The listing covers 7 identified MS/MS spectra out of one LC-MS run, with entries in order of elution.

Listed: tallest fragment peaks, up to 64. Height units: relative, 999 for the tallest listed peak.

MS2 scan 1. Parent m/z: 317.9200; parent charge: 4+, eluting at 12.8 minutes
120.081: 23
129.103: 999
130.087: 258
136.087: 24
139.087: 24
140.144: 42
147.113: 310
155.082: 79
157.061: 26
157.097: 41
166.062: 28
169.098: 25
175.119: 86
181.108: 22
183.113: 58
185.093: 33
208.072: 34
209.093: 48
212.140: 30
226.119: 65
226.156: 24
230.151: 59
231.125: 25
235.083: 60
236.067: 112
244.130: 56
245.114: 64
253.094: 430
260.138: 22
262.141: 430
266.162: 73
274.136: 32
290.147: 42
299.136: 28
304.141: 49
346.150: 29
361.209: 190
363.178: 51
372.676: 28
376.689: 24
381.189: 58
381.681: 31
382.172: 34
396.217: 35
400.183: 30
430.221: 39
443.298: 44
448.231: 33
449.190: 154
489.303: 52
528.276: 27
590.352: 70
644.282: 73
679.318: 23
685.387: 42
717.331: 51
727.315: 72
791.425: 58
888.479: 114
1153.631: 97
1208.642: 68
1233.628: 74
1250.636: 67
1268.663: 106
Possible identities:
1. DHKPSNTKVDK [0.99]
Modified residues: none
Monoisotopic mass: 1267.6521 Da
Explained intensity: 71%
Bond coverage: 9 of 10
Assignments:
120.081: 23 unknown
129.103: 999 y1-H2O+
130.087: 258 y1-NH3+
136.087: 24 unknown
139.087: 24 unknown
140.144: 42 unknown
147.113: 310 y1+
155.082: 79 unknown
157.061: 26 unknown
157.097: 41 int PS-CO
166.062: 28 unknown
169.098: 25 unknown
175.119: 86 unknown
181.108: 22 y3++
183.113: 58 unknown
185.093: 33 int PS
208.072: 34 unknown
209.093: 48 unknown
212.140: 30 int TK-H2O
226.119: 65 unknown
226.156: 24 int KP
230.151: 59 int TK
231.125: 25 unknown
235.083: 60 b2-H2O+
236.067: 112 unknown
244.130: 56 y2-H2O+
245.114: 64 y2-NH3+
253.094: 430 b2+
260.138: 22 unknown
262.141: 430 y2+
266.162: 73 int HK
274.136: 32 b5-H2O++
290.147: 42 unknown
299.136: 28 int PSN
304.141: 49 unknown
346.150: 29 unknown
361.209: 190 y3+
363.178: 51 b3-H2O+
372.676: 28 unknown
376.689: 24 unknown
381.189: 58 b3+
381.681: 31 b7-H2O++
382.172: 34 b7-NH3++
396.217: 35 y7++
400.183: 30 int PSNT
430.221: 39 unknown
443.298: 44 unknown
448.231: 33 unknown
449.190: 154 unknown
489.303: 52 y4+
528.276: 27 int PSNTK
590.352: 70 y5+
644.282: 73 unknown
679.318: 23 b6+
685.387: 42 unknown
717.331: 51 unknown
727.315: 72 unknown
791.425: 58 y7+
888.479: 114 y8+
1153.631: 97 y10+
1208.642: 68 unknown
1233.628: 74 unknown
1250.636: 67 unknown
1268.663: 106 p+

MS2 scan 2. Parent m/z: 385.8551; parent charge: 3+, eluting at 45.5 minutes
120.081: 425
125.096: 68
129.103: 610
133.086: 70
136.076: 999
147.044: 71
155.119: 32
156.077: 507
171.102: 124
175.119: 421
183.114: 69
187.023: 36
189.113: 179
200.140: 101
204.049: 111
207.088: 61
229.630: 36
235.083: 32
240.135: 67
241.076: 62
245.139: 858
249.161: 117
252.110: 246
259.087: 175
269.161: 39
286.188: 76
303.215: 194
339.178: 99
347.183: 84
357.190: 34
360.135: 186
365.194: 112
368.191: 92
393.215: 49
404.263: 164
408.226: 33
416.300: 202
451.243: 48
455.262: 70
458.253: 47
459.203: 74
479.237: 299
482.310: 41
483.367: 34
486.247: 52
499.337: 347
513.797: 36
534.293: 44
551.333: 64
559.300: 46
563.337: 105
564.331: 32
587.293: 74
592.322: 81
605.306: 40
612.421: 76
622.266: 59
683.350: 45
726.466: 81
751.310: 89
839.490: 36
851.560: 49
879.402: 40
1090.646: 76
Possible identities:
1. YIKEYVTCH [0.99]
Modified residues: none
Monoisotopic mass: 1154.5430 Da
Explained intensity: 26%
Bond coverage: 7 of 8
Assignments:
120.081: 425 unknown
125.096: 68 unknown
129.103: 610 unknown
133.086: 70 unknown
136.076: 999 immonium Y
147.044: 71 unknown
155.119: 32 unknown
156.077: 507 y1+
171.102: 124 unknown
175.119: 421 unknown
183.114: 69 unknown
187.023: 36 unknown
189.113: 179 unknown
200.140: 101 unknown
204.049: 111 unknown
207.088: 61 unknown
229.630: 36 unknown
235.083: 32 unknown
240.135: 67 unknown
241.076: 62 y2-H2O+
245.139: 858 unknown
249.161: 117 a2+
252.110: 246 unknown
259.087: 175 y2+
269.161: 39 unknown
286.188: 76 unknown
303.215: 194 unknown
339.178: 99 unknown
347.183: 84 unknown
357.190: 34 unknown
360.135: 186 y3+
365.194: 112 unknown
368.191: 92 unknown
393.215: 49 unknown
404.263: 164 unknown
408.226: 33 unknown
416.300: 202 unknown
451.243: 48 unknown
455.262: 70 unknown
458.253: 47 unknown
459.203: 74 y4+
479.237: 299 unknown
482.310: 41 unknown
483.367: 34 unknown
486.247: 52 unknown
499.337: 347 unknown
513.797: 36 unknown
534.293: 44 b4+
551.333: 64 unknown
559.300: 46 unknown
563.337: 105 unknown
564.331: 32 unknown
587.293: 74 unknown
592.322: 81 unknown
605.306: 40 unknown
612.421: 76 unknown
622.266: 59 y5+
683.350: 45 unknown
726.466: 81 unknown
751.310: 89 y6+
839.490: 36 unknown
851.560: 49 unknown
879.402: 40 y7+
1090.646: 76 unknown

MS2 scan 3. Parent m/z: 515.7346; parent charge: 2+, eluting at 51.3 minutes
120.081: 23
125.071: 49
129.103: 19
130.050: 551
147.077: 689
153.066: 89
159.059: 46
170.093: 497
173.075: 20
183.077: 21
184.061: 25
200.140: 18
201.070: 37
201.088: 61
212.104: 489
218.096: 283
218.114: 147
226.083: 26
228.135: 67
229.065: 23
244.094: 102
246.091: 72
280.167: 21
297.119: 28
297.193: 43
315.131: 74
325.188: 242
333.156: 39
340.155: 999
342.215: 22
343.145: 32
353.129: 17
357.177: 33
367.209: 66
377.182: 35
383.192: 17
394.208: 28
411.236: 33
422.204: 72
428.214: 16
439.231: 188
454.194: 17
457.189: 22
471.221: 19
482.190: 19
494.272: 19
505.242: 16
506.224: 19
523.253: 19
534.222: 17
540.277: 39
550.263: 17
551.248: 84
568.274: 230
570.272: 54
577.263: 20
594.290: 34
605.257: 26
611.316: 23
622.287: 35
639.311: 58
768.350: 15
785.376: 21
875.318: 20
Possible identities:
1. GQGPVMENAQ [0.90]
Modified residues: none
Monoisotopic mass: 1029.4549 Da
Explained intensity: 32%
Bond coverage: 4 of 9
Assignments:
120.081: 23 unknown
125.071: 49 unknown
129.103: 19 unknown
130.050: 551 y1-NH3+
147.077: 689 y1+
153.066: 89 unknown
159.059: 46 unknown
170.093: 497 unknown
173.075: 20 unknown
183.077: 21 unknown
184.061: 25 unknown
200.140: 18 unknown
201.070: 37 unknown
201.088: 61 y2-NH3+
212.104: 489 unknown
218.096: 283 unknown
218.114: 147 y2+
226.083: 26 b3-NH3+
228.135: 67 unknown
229.065: 23 unknown
244.094: 102 int EN
246.091: 72 unknown
280.167: 21 unknown
297.119: 28 unknown
297.193: 43 unknown
315.131: 74 y3-NH3+
325.188: 242 unknown
333.156: 39 unknown
340.155: 999 unknown
342.215: 22 unknown
343.145: 32 unknown
353.129: 17 unknown
357.177: 33 unknown
367.209: 66 unknown
377.182: 35 unknown
383.192: 17 unknown
394.208: 28 unknown
411.236: 33 a5+
422.204: 72 b5-NH3+
428.214: 16 unknown
439.231: 188 b5+
454.194: 17 unknown
457.189: 22 unknown
471.221: 19 unknown
482.190: 19 unknown
494.272: 19 unknown
505.242: 16 unknown
506.224: 19 unknown
523.253: 19 unknown
534.222: 17 unknown
540.277: 39 unknown
550.263: 17 unknown
551.248: 84 unknown
568.274: 230 unknown
570.272: 54 b6+
577.263: 20 unknown
594.290: 34 unknown
605.257: 26 unknown
611.316: 23 unknown
622.287: 35 unknown
639.311: 58 unknown
768.350: 15 unknown
785.376: 21 unknown
875.318: 20 unknown

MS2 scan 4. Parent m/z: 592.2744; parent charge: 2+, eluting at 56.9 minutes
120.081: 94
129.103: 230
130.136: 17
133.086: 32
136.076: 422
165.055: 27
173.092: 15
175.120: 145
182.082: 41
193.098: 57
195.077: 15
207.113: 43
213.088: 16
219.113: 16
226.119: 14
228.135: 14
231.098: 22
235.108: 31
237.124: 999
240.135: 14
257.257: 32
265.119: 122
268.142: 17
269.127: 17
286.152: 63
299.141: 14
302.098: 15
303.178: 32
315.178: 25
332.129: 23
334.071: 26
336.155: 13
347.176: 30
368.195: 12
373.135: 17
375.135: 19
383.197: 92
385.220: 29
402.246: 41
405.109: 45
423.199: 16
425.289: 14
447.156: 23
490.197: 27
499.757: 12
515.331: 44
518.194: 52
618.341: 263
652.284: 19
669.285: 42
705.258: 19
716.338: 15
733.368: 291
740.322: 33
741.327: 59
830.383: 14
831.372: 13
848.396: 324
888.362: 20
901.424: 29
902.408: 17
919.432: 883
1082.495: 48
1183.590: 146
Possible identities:
1. TYADDCLVQR [0.99]
Modified residues: none
Monoisotopic mass: 1182.5339 Da
Explained intensity: 75%
Bond coverage: 9 of 9
Assignments:
120.081: 94 unknown
129.103: 230 unknown
130.136: 17 unknown
133.086: 32 unknown
136.076: 422 immonium Y
165.055: 27 unknown
173.092: 15 unknown
175.120: 145 y1+
182.082: 41 unknown
193.098: 57 unknown
195.077: 15 unknown
207.113: 43 int YA-CO
213.088: 16 unknown
219.113: 16 unknown
226.119: 14 unknown
228.135: 14 int VQ
231.098: 22 unknown
235.108: 31 int YA
237.124: 999 a2+
240.135: 14 unknown
257.257: 32 unknown
265.119: 122 b2+
268.142: 17 unknown
269.127: 17 unknown
286.152: 63 y2-NH3+
299.141: 14 unknown
302.098: 15 int ADD
303.178: 32 y2+
315.178: 25 unknown
332.129: 23 int DCL
334.071: 26 int DDC
336.155: 13 b3+
347.176: 30 unknown
368.195: 12 unknown
373.135: 17 unknown
375.135: 19 unknown
383.197: 92 unknown
385.220: 29 y3-NH3+
402.246: 41 y3+
405.109: 45 int ADDC
423.199: 16 unknown
425.289: 14 unknown
447.156: 23 int DDCL
490.197: 27 unknown
499.757: 12 unknown
515.331: 44 y4+
518.194: 52 unknown
618.341: 263 y5+
652.284: 19 unknown
669.285: 42 unknown
705.258: 19 unknown
716.338: 15 y6-NH3+
733.368: 291 y6+
740.322: 33 unknown
741.327: 59 unknown
830.383: 14 y7-H2O+
831.372: 13 y7-NH3+
848.396: 324 y7+
888.362: 20 unknown
901.424: 29 y8-H2O+
902.408: 17 y8-NH3+
919.432: 883 y8+
1082.495: 48 y9+
1183.590: 146 unknown

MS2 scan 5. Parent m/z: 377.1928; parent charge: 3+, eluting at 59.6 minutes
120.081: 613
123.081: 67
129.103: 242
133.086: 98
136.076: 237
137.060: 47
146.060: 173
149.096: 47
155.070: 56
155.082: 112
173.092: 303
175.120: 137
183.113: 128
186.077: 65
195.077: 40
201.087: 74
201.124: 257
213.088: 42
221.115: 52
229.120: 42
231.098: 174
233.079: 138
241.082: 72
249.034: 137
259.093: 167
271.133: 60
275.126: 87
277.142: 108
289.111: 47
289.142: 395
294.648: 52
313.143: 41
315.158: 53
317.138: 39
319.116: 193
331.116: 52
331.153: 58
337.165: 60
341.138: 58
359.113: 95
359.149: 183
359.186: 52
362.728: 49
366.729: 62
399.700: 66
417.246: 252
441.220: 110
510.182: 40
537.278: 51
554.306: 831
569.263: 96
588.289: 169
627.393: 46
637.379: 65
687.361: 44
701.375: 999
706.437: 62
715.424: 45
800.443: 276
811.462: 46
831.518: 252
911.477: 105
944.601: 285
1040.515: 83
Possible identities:
1. AEEVFHREL [0.99]
Modified residues: none
Monoisotopic mass: 1128.5564 Da
Explained intensity: 39%
Bond coverage: 5 of 8
Assignments:
120.081: 613 immonium F
123.081: 67 unknown
129.103: 242 unknown
133.086: 98 unknown
136.076: 237 unknown
137.060: 47 unknown
146.060: 173 unknown
149.096: 47 unknown
155.070: 56 unknown
155.082: 112 unknown
173.092: 303 a2+
175.120: 137 unknown
183.113: 128 unknown
186.077: 65 unknown
195.077: 40 unknown
201.087: 74 b2+
201.124: 257 unknown
213.088: 42 unknown
221.115: 52 unknown
229.120: 42 unknown
231.098: 174 unknown
233.079: 138 unknown
241.082: 72 unknown
249.034: 137 unknown
259.093: 167 unknown
271.133: 60 unknown
275.126: 87 unknown
277.142: 108 unknown
289.111: 47 unknown
289.142: 395 unknown
294.648: 52 unknown
313.143: 41 unknown
315.158: 53 unknown
317.138: 39 unknown
319.116: 193 unknown
331.116: 52 unknown
331.153: 58 unknown
337.165: 60 unknown
341.138: 58 unknown
359.113: 95 unknown
359.149: 183 unknown
359.186: 52 unknown
362.728: 49 unknown
366.729: 62 unknown
399.700: 66 unknown
417.246: 252 y3+
441.220: 110 unknown
510.182: 40 unknown
537.278: 51 y4-NH3+
554.306: 831 y4+
569.263: 96 unknown
588.289: 169 unknown
627.393: 46 unknown
637.379: 65 unknown
687.361: 44 unknown
701.375: 999 y5+
706.437: 62 unknown
715.424: 45 unknown
800.443: 276 y6+
811.462: 46 unknown
831.518: 252 unknown
911.477: 105 y7-H2O+
944.601: 285 unknown
1040.515: 83 y8-H2O+

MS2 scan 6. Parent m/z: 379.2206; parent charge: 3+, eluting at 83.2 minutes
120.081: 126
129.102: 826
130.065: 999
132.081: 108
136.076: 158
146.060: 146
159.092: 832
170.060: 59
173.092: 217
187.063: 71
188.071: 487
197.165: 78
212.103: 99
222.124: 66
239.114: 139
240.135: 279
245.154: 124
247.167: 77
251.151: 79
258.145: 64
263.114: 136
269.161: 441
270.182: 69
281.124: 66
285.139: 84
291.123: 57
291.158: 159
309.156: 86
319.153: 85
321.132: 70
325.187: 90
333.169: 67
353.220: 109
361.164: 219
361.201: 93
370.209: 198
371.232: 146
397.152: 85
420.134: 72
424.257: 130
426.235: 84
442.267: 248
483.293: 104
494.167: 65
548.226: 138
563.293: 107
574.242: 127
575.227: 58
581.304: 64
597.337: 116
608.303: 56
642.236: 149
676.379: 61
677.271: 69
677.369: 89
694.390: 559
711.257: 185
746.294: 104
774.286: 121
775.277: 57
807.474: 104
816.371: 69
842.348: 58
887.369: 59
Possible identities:
1. AEKLPNLTHL [0.99]
Modified residues: none
Monoisotopic mass: 1134.6397 Da
Explained intensity: 28%
Bond coverage: 6 of 9
Assignments:
120.081: 126 unknown
129.102: 826 unknown
130.065: 999 unknown
132.081: 108 unknown
136.076: 158 unknown
146.060: 146 unknown
159.092: 832 unknown
170.060: 59 unknown
173.092: 217 a2+
187.063: 71 unknown
188.071: 487 unknown
197.165: 78 unknown
212.103: 99 unknown
222.124: 66 unknown
239.114: 139 unknown
240.135: 279 unknown
245.154: 124 unknown
247.167: 77 unknown
251.151: 79 y2-H2O+
258.145: 64 unknown
263.114: 136 unknown
269.161: 441 y2+
270.182: 69 unknown
281.124: 66 unknown
285.139: 84 unknown
291.123: 57 unknown
291.158: 159 unknown
309.156: 86 unknown
319.153: 85 unknown
321.132: 70 unknown
325.187: 90 int LPN
333.169: 67 unknown
353.220: 109 int EKL-H2O
361.164: 219 unknown
361.201: 93 unknown
370.209: 198 y3+
371.232: 146 int EKL
397.152: 85 unknown
420.134: 72 unknown
424.257: 130 b4-H2O+
426.235: 84 int PNLT
442.267: 248 b4+
483.293: 104 y4+
494.167: 65 unknown
548.226: 138 unknown
563.293: 107 int PNLTH
574.242: 127 unknown
575.227: 58 unknown
581.304: 64 unknown
597.337: 116 y5+
608.303: 56 unknown
642.236: 149 unknown
676.379: 61 y6-H2O+
677.271: 69 unknown
677.369: 89 y6-NH3+
694.390: 559 y6+
711.257: 185 unknown
746.294: 104 unknown
774.286: 121 unknown
775.277: 57 unknown
807.474: 104 y7+
816.371: 69 unknown
842.348: 58 unknown
887.369: 59 unknown

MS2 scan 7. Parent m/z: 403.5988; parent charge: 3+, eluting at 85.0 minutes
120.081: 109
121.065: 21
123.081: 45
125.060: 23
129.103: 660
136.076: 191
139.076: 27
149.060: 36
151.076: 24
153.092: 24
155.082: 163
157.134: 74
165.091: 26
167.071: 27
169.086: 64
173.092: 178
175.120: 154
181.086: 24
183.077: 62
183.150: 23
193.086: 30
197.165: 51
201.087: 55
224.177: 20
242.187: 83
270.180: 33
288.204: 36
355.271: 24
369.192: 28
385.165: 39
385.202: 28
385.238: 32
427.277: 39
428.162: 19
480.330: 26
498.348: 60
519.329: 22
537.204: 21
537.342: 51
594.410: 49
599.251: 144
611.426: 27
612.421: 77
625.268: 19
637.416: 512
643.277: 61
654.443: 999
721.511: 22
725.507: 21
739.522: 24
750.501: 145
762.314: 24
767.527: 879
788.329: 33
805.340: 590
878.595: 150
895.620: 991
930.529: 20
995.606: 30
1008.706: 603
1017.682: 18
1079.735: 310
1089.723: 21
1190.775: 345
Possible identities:
1. EALKLPLRLR [0.99]
Modified residues: none
Monoisotopic mass: 1207.7765 Da
Explained intensity: 60%
Bond coverage: 7 of 9
Assignments:
120.081: 109 unknown
121.065: 21 unknown
123.081: 45 unknown
125.060: 23 unknown
129.103: 660 unknown
136.076: 191 unknown
139.076: 27 unknown
149.060: 36 unknown
151.076: 24 unknown
153.092: 24 unknown
155.082: 163 unknown
157.134: 74 unknown
165.091: 26 unknown
167.071: 27 unknown
169.086: 64 unknown
173.092: 178 a2+
175.120: 154 y1+
181.086: 24 unknown
183.077: 62 b2-H2O+
183.150: 23 unknown
193.086: 30 unknown
197.165: 51 unknown
201.087: 55 b2+
224.177: 20 unknown
242.187: 83 int LK
270.180: 33 unknown
288.204: 36 y2+
355.271: 24 int LKL
369.192: 28 unknown
385.165: 39 unknown
385.202: 28 unknown
385.238: 32 unknown
427.277: 39 y3-NH3+
428.162: 19 unknown
480.330: 26 int LPLR
498.348: 60 unknown
519.329: 22 unknown
537.204: 21 unknown
537.342: 51 b5-H2O+
594.410: 49 unknown
599.251: 144 unknown
611.426: 27 unknown
612.421: 77 unknown
625.268: 19 unknown
637.416: 512 y5-NH3+
643.277: 61 unknown
654.443: 999 y5+
721.511: 22 unknown
725.507: 21 unknown
739.522: 24 unknown
750.501: 145 y6-NH3+
762.314: 24 unknown
767.527: 879 y6+
788.329: 33 unknown
805.340: 590 unknown
878.595: 150 y7-NH3+
895.620: 991 y7+
930.529: 20 unknown
995.606: 30 unknown
1008.706: 603 y8+
1017.682: 18 unknown
1079.735: 310 y9+
1089.723: 21 unknown
1190.775: 345 unknown

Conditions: Organism(s): Homo sapiens. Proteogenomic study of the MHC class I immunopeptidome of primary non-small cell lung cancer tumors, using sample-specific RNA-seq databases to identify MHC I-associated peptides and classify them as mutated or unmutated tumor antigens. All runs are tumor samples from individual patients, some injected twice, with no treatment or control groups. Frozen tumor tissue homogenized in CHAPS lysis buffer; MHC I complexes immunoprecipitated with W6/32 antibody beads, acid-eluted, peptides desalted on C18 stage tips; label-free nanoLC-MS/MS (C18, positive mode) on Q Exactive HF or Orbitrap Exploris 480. Experimental condition: material: lung tumor tissue; clinical group: non-small cell lung carcinoma; extract: MHC class I immunoprecipitation (W6/32), eluted peptides. Enzyme: none (no digestion step).